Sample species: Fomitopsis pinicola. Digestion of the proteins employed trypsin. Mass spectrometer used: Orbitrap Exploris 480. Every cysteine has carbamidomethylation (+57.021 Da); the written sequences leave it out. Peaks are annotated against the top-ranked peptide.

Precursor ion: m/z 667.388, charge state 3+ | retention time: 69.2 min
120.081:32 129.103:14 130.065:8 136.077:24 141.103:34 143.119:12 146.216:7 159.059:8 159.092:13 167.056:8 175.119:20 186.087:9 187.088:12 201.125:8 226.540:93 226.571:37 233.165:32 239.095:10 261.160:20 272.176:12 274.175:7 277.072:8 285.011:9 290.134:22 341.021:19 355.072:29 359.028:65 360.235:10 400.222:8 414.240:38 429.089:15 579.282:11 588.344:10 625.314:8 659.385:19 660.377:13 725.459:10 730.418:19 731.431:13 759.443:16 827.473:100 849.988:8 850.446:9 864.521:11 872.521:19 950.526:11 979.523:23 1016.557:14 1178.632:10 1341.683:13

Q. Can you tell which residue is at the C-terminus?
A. R (arginine).

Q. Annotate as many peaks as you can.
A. y1 +R 175.119, y5 588.344, y6 +A 659.385, y7 +A 730.418, y8 +P 827.473, y8++ 414.240, b2 +FI 261.160, b3 +V 360.235, b6 +GKD 660.377, b7 +V 759.443, b8 +I 872.521, a2 233.165, int. VGKD 400.222, imm. F 120.081

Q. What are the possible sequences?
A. FIVGKDVILSTPAASNVIR - almost certain

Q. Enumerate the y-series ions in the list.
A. y1, y5, y6, y7 and y8.